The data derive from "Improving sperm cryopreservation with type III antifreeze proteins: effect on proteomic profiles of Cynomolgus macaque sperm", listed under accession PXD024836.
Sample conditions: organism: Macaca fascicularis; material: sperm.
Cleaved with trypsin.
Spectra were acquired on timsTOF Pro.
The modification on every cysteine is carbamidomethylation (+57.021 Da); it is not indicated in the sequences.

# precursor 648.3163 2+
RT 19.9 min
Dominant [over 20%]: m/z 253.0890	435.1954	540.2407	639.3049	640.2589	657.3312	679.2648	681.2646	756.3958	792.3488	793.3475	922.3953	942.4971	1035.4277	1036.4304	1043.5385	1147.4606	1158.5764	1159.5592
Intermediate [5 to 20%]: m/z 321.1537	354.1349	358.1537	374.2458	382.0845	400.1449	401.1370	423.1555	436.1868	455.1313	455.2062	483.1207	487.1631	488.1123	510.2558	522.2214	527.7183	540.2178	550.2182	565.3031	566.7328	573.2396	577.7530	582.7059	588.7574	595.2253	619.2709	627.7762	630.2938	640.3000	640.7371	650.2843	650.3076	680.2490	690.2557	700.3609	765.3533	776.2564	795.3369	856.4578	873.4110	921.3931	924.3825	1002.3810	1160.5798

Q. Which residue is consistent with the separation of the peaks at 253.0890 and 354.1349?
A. The gap equals 101.0459 and corresponds to threonine (T), which has a residue mass of 101.0477.

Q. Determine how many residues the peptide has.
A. It has 11 residues.

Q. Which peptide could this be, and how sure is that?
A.
* HDTSVVFTAYR: 99%

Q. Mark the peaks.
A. b6 (639.3049), y6 (756.3958), y9 (1043.5385), b2 (253.0890), y10 (1158.5764), y5 (657.3312), y8 (942.4971), b5 (540.2407), y5-NH3 (640.3000), b5-H2O (522.2214), b4-H2O (423.1555), y2-NH3 (321.1537), y4 (510.2558), b3 (354.1349)
Probably mixed in: MQNELEDMER, 2+, precursor 647.77. Ions: y3 (435.1954), y5 (679.2648), y6 (792.3488), y7 (921.3931), y8 (1035.4277)